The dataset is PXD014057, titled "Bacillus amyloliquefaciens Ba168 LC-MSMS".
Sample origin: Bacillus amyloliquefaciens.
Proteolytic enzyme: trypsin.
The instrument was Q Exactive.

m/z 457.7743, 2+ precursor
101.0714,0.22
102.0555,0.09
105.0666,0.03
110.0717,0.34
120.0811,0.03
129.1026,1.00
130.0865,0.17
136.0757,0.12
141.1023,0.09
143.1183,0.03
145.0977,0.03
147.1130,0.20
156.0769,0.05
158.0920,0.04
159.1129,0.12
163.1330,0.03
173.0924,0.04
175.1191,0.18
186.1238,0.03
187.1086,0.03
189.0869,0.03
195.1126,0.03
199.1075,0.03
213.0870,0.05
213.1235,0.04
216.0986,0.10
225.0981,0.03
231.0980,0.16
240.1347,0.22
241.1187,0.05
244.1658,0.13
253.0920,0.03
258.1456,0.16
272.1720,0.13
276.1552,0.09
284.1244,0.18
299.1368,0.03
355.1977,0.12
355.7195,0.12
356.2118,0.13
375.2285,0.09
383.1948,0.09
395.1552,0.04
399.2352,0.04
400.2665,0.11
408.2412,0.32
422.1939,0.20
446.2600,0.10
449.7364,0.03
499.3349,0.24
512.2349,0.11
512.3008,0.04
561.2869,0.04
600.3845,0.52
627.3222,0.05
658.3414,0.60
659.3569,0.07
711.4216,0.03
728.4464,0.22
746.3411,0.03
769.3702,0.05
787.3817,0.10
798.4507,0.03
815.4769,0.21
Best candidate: VSQTVKPR, 0.99
Mods: none
Intensity explained: 33%
From protein: Two-component system activity regulator YycH (yycH, A0AAP4DHY4)
Position in protein: 56-63
Protein's organism: Bacillus amyloliquefaciens
Peak labels:
101.0714,0.22 "imm Q"
102.0555,0.09 "?"
105.0666,0.03 "?"
110.0717,0.34 "?"
120.0811,0.03 "?"
129.1026,1.00 "?"
130.0865,0.17 "?"
136.0757,0.12 "?"
141.1023,0.09 "?"
143.1183,0.03 "?"
145.0977,0.03 "?"
147.1130,0.20 "?"
156.0769,0.05 "?"
158.0920,0.04 "y1-NH3"
159.1129,0.12 "a2"
163.1330,0.03 "?"
173.0924,0.04 "?"
175.1191,0.18 "y1"
186.1238,0.03 "?"
187.1086,0.03 "b2"
189.0869,0.03 "?"
195.1126,0.03 "?"
199.1075,0.03 "?"
213.0870,0.05 "?"
213.1235,0.04 "?"
216.0986,0.10 "?"
225.0981,0.03 "?"
231.0980,0.16 "?"
240.1347,0.22 "?"
241.1187,0.05 "?"
244.1658,0.13 "?"
253.0920,0.03 "?"
258.1456,0.16 "?"
272.1720,0.13 "y2"
276.1552,0.09 "?"
284.1244,0.18 "?"
299.1368,0.03 "?"
355.1977,0.12 "?"
355.7195,0.12 "y6-H2O 2+"
356.2118,0.13 "y6-NH3 2+"
375.2285,0.09 "?"
383.1948,0.09 "?"
395.1552,0.04 "?"
399.2352,0.04 "y7-H2O 2+"
400.2665,0.11 "y3"
408.2412,0.32 "y7 2+"
422.1939,0.20 "?"
446.2600,0.10 "?"
449.7364,0.03 "?"
499.3349,0.24 "y4"
512.2349,0.11 "?"
512.3008,0.04 "?"
561.2869,0.04 "?"
600.3845,0.52 "y5"
627.3222,0.05 "?"
658.3414,0.60 "?"
659.3569,0.07 "?"
711.4216,0.03 "y6-NH3"
728.4464,0.22 "y6"
746.3411,0.03 "?"
769.3702,0.05 "?"
787.3817,0.10 "?"
798.4507,0.03 "y7-NH3"
815.4769,0.21 "y7"